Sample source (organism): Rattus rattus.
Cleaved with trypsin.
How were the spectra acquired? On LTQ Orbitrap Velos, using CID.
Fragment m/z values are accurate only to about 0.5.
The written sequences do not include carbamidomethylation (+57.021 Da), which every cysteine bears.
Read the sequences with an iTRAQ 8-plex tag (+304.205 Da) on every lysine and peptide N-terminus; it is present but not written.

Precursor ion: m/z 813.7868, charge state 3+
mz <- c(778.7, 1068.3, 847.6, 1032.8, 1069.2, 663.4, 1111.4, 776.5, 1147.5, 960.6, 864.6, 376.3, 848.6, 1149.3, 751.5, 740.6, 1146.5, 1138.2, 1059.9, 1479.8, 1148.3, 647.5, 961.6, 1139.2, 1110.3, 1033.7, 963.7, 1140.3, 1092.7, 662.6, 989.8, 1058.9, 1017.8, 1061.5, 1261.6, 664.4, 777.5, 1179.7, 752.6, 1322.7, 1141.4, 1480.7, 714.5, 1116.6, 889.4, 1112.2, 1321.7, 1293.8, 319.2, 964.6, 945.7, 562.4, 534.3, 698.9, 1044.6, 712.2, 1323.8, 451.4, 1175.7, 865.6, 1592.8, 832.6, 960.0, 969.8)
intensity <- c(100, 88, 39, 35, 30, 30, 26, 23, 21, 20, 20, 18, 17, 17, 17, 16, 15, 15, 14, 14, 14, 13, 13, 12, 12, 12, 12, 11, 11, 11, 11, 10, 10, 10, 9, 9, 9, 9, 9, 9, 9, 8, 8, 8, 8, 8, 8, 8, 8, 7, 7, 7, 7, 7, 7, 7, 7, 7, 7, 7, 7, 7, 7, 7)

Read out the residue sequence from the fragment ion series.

For precursor m/z 813.7868 and charge 3+: neutral mass 2438.339 Da.

The y ladder begins at 19.018 (water plus a proton) and is read from the C-terminus:
y 319.2: +300.2 = possibly H + Y, or N + W
y 751.5: +432.3 = K(+304.21)
y 864.6: +113.1 = L/I
y 963.7: +99.1 = V
y 1092.7: +129.0 = E
y 1179.7: +87.0 = S
y 1293.8: +114.1 = N
y 1479.8: +186.0 = possibly W, or A + D, or E + G, or S + V
y 1592.8: +113.0 = L/I
Final y -> MH+: 846.5 = an unread stretch

We read the b series from the N-terminus, starting from a proton (1.007):
b1 376.3: +375.3 = A with the terminal +304.21
b3 534.3: +158.0 = possibly A + S, or G + T
b4 663.4: +129.1 = E
b5 776.5: +113.1 = L/I
b6 847.6: +71.1 = A
b7 960.6: +113.0 = L/I

What the steps support is A<158.0>ELAL<186.0>NSEVLK<300.2>; they leave the rest open. Each L may be isoleucine.

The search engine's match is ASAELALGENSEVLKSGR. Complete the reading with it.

The gap of 158.0 is SA, calculated 158.069.
The gap of 186.0 is GE, calculated 186.064.
The gap of 300.2 is SGR, calculated 300.155.
Calculated mass 2438.359 Da; observed 2438.339 Da.

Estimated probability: 0.99
Peak assignments: {"319.2": "y3", "376.3": "b1", "534.3": "b3", "647.5": "y9²⁺", "663.4": "b4", "664.4": "b4 iso1", "712.2": "y10²⁺", "740.6": "y11²⁺", "751.5": "y4", "752.6": "y4 iso1", "776.5": "b5", "777.5": "b5 iso1", "832.6": "y13²⁺", "847.6": "b6", "848.6": "b6 iso1", "864.6": "y5", "865.6": "y5 iso1", "889.4": "y14²⁺", "945.7": "y6-H2O", "960.6": "b7", "961.6": "b7 iso1", "963.7": "y6", "964.6": "y6 iso1", "1032.8": "y17²⁺", "1061.5": "b15²⁺", "1092.7": "y7", "1179.7": "y8", "1293.8": "y9", "1479.8": "y11", "1480.7": "y11 iso1", "1592.8": "y12"}